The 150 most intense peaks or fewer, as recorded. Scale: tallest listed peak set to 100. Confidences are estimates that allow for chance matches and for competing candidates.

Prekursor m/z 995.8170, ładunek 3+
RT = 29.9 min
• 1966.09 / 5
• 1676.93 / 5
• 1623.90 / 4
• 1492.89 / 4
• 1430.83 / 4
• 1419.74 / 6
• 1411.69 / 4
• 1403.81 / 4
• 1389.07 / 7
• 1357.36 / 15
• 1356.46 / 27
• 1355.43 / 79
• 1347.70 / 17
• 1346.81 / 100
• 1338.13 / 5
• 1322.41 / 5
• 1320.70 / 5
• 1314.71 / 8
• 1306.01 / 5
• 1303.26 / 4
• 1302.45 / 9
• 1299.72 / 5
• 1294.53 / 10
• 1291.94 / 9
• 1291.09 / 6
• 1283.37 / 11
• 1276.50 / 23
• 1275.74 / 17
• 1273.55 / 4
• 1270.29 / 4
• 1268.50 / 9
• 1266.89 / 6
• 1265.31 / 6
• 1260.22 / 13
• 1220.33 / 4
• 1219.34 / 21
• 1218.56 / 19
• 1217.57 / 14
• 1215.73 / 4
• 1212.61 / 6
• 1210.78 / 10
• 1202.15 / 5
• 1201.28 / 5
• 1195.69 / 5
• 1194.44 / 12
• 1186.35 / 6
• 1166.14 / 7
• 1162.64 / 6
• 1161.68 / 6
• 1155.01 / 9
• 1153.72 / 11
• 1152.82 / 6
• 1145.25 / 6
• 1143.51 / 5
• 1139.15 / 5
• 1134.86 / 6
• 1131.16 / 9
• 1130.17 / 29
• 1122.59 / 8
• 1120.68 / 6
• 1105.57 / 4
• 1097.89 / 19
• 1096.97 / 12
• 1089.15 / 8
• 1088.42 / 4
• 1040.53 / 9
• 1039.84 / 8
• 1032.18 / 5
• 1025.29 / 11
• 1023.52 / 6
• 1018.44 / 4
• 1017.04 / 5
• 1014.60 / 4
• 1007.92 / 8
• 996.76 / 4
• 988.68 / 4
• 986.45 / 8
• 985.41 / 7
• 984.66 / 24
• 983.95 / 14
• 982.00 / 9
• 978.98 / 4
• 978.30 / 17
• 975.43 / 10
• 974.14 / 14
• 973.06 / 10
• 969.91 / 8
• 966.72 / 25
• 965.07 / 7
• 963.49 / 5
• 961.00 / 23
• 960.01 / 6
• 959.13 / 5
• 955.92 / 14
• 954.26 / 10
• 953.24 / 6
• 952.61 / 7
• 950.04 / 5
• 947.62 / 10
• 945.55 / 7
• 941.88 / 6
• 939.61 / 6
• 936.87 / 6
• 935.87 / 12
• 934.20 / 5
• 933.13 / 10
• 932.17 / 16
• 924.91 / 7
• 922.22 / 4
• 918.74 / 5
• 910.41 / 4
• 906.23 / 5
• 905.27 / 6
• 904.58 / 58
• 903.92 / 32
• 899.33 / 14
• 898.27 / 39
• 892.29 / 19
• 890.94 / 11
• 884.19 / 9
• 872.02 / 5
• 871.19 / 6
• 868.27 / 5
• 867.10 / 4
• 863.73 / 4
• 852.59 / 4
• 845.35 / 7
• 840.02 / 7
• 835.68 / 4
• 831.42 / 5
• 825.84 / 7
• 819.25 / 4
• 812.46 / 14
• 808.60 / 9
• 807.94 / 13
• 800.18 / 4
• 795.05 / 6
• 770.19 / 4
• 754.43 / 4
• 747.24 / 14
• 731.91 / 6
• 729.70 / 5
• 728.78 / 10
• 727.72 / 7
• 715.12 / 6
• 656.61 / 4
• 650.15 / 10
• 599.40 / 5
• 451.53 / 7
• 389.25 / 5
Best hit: unassigned
Observed mass: 2984.429 Da

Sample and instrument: The biological material was derived from Staphylococcus aureus. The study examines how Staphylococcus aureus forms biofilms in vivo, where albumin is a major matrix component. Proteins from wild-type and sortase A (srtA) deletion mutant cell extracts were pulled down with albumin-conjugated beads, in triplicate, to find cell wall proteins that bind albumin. Protease: trypsin. Mass spectrometer LTQ Orbitrap Elite, fragmentation CID. The fragment scans are low resolution (about ±0.5 m/z).